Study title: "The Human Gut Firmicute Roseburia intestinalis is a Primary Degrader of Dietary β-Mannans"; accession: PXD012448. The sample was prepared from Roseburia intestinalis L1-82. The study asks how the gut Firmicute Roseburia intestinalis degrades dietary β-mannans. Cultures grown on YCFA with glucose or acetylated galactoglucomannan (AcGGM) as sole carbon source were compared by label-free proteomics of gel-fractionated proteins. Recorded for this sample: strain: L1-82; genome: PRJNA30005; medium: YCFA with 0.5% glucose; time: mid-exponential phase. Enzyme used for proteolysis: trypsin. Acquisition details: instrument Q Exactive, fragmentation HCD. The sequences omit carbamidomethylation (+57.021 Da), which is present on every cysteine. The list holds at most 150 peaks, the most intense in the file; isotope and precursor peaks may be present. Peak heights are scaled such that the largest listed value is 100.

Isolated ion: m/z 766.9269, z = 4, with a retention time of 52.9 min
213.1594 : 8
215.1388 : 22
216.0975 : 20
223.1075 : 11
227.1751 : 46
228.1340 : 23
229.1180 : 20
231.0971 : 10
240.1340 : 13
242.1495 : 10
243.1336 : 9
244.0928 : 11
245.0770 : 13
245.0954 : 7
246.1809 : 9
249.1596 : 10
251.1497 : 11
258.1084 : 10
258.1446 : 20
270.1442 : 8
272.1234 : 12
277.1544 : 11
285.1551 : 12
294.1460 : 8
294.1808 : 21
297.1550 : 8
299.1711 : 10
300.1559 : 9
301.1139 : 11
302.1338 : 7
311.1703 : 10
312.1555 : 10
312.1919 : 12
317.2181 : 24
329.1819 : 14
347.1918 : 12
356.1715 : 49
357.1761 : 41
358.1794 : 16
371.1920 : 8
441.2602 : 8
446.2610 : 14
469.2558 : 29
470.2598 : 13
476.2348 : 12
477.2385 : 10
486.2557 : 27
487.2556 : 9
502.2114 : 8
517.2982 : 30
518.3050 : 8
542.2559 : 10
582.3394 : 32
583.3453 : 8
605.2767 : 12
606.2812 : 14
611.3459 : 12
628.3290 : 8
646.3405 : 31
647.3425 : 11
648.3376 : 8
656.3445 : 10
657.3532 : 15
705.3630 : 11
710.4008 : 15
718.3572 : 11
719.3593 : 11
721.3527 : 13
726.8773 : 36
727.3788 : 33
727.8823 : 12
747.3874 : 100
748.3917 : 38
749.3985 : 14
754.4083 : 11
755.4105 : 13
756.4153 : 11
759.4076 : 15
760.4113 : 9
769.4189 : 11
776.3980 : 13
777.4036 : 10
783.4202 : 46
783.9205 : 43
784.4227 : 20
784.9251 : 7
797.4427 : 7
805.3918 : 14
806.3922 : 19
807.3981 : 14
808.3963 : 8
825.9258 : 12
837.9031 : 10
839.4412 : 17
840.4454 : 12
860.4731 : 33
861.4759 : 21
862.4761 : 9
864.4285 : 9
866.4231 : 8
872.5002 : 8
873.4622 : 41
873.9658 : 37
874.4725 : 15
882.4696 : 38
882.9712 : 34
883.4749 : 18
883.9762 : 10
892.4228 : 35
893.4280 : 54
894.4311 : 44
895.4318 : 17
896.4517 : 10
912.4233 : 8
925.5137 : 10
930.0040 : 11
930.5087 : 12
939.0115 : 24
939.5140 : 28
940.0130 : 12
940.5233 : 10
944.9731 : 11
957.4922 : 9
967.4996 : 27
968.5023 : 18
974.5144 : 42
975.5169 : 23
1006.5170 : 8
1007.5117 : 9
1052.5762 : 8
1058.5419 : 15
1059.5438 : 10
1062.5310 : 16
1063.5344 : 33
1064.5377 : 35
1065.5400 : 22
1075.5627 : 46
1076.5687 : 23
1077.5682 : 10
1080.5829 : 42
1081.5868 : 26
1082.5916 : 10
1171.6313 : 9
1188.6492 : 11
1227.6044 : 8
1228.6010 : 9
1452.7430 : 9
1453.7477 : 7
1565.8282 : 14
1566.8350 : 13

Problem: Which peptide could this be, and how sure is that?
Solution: FAHLLQEGAIKEDIPTLLTNLTEAEAVK - strong, 90%

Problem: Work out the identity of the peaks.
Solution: 246.1809: y_2, 317.2181: y_3, 446.2610: y_4, 517.2982: y_5, 646.3405: y_6, 747.3874: y_7, 860.4731: y_8, 974.5144: y_9, 1075.5627: y_10, 1188.6492: y_11, 356.1715: b_3, 469.2558: b_4, 582.3394: b_5, 710.4008: b_6, 839.4412: b_7, 967.4996: b_9, 1080.5829: b_10, 1452.7430: b_13, 726.8773: b_13^2, 1565.8282: b_14, 783.4202: b_14^2, 882.4696: b_16^2, 939.0115: b_17^2, 628.3290: y_6-H2O, 957.4922: y_9-NH3, 1058.5419: y_10-NH3, 347.1918: b_6-NH3^2, 718.3572: b_13-NH3^2, 873.4622: b_16-H2O^2, 930.0040: b_17-H2O^2, 441.2602: a_4, 215.1388: internal TL, 216.0975: internal TN, 227.1751: internal LL, 228.1340: internal NL, 229.1180: internal DI, 231.0971: internal TE, 240.1340: internal KE-H2O, 242.1495: internal LQ, 245.0770: internal ED, 251.1497: internal HL, 258.1084: internal QE, 258.1446: internal KE, 272.1234: internal AEA, 294.1808: internal IPT-H2O, 300.1559: internal EAV, 302.1338: internal TEA, 311.1703: internal LTN-H2O, 312.1919: internal IPT, 329.1819: internal LTN, 371.1920: internal LQE, 486.2557: internal IKED, 470.2598: b_4 iso1, 487.2556: internal IKED iso1, 518.3050: y_5 iso1, 583.3453: b_5 iso1, 647.3425: y_6 iso1, 727.3788: b_13^2 iso1, 727.8823: b_13^2 iso2, 748.3917: y_7 iso1, 749.3985: y_7 iso2, 783.9205: b_14^2 iso1, 784.4227: b_14^2 iso2, 784.9251: b_14^2 iso3, 840.4454: b_7 iso1, 861.4759: y_8 iso1, 862.4761: y_8 iso2, 873.9658: b_16-H2O^2 iso1, 874.4725: b_16-H2O^2 iso2, 882.9712: b_16^2 iso1, 883.4749: b_16^2 iso2, 883.9762: b_16^2 iso3, 930.5087: b_17-H2O^2 iso1, 939.5140: b_17^2 iso1, 940.0130: b_17^2 iso2, 968.5023: b_9 iso1, 975.5169: y_9 iso1, 1059.5438: y_10-NH3 iso1, 1076.5687: y_10 iso1, 1077.5682: y_10 iso2, 1081.5868: b_10 iso1, 1082.5916: b_10 iso2, 1453.7477: b_13 iso1, 1566.8350: b_14 iso1